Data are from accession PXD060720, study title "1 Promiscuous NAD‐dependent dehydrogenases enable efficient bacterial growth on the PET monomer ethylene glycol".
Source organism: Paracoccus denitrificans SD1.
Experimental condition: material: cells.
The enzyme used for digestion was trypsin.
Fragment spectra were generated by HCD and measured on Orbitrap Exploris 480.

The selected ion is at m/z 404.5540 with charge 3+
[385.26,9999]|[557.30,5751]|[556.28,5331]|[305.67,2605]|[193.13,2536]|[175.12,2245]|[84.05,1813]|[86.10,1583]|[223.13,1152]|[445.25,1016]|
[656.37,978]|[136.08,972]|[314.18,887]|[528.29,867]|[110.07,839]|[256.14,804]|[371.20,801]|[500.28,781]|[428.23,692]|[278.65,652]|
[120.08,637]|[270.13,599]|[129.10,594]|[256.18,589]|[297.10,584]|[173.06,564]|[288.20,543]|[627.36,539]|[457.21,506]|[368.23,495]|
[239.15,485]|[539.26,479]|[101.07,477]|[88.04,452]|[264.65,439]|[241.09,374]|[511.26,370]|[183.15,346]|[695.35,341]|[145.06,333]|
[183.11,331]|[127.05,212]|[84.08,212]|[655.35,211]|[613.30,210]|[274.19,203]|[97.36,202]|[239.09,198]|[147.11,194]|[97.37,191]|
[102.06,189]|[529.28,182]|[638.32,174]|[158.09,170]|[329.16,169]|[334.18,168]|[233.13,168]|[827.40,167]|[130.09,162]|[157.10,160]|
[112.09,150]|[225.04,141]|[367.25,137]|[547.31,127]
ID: VRN[Deamidated]GQVGDPIR
P(correct): 99%
Calculated mass: 1210.6418 Da | Error: -1.4 ppm | Intensity explained: 75% | Backbone bonds with an ion: 9 of 10 | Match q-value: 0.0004 | Source protein: Metalloprotease TldD (Pden_4322, A1BA42) | Position in protein: 410-420 | Species: Paracoccus denitrificans | Measured neutral mass: 1210.640 Da | Residues whose order the peaks leave open: V1-R2
Annotated peaks:
  84.05 immonium Q-NH3
  86.10 immonium L/I
  88.04 immonium D
  101.07 immonium Q
  112.09 immonium R-NH3
  129.10 internal-VG-CO
  145.06 internal-N[Deamidated]G-CO
  157.10 internal-VG
  158.09 y1-NH3
  173.06 internal-N[Deamidated]G
  175.12 y1
  193.13 y3^2
  239.15 b2-NH3
  256.18 b2
  270.13 b5-NH3^2
  278.65 b5^2
  288.20 y2
  329.16 internal-RN[Deamidated]G
  367.25 y3-H2O
  368.23 y3-NH3
  371.20 b3
  385.26 y3
  428.23 b4
  457.21 internal-RN[Deamidated]GQ
  500.28 y4
  528.29 a5
  539.26 b5-NH3
  556.28 b5
  557.30 y5
  627.36 a6
  638.32 b6-NH3
  655.35 b6
  656.37 y6
  695.35 b7-NH3
  827.40 b8